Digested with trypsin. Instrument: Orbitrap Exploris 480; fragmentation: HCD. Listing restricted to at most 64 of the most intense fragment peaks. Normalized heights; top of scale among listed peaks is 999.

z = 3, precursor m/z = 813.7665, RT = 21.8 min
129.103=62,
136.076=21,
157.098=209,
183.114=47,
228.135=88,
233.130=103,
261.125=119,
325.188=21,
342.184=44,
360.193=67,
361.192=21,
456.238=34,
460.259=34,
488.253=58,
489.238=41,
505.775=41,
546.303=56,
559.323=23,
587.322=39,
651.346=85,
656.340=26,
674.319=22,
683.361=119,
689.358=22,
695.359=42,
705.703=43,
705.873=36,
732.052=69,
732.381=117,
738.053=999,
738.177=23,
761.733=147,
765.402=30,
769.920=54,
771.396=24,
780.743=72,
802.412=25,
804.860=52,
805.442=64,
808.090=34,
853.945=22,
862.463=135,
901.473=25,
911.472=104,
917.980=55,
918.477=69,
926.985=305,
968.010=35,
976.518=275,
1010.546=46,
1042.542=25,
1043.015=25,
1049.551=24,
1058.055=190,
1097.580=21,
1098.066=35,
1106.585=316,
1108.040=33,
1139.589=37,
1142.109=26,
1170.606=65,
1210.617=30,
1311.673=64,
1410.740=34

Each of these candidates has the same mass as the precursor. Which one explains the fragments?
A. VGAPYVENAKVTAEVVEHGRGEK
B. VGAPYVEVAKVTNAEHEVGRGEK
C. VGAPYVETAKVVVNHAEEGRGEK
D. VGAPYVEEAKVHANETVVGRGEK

Answer: A

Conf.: secure, 99%
Assignments:
738.053,y20 3+
1106.585,y20 2+
926.985,y17 2+
976.518,y18 2+
157.098,b2
1058.055,y19 2+
761.733,y21 3+
862.463,y16 2+
261.125,internal PY
683.361,y6
911.472,y8
233.130,internal PY-CO
228.135,b3
780.743,y22 3+
918.477,y17-NH3 2+
360.193,internal PYV
1170.606,y22 2+
805.442,y15 2+
1311.673,y12
129.103,a2
488.253,b5
546.303,y5
917.980,y17-H2O 2+
769.920,y14 2+
1010.546,y9
342.184,y6 2+
489.238,internal PYVE
505.775,y9 2+
587.322,b6
1139.589,y10
705.873,y13 2+
968.010,y18-NH3 2+
1098.066,y20-NH3 2+
1410.740,y13
808.090,precursor-NH3 3+
460.259,a5
456.238,y8 2+
1210.617,y11
656.340,y12 2+
559.323,a6
674.319,internal PYVENA
853.945,y16-NH3 2+
136.076,Y immonium
1097.580,y20-H2O 2+
325.188,b4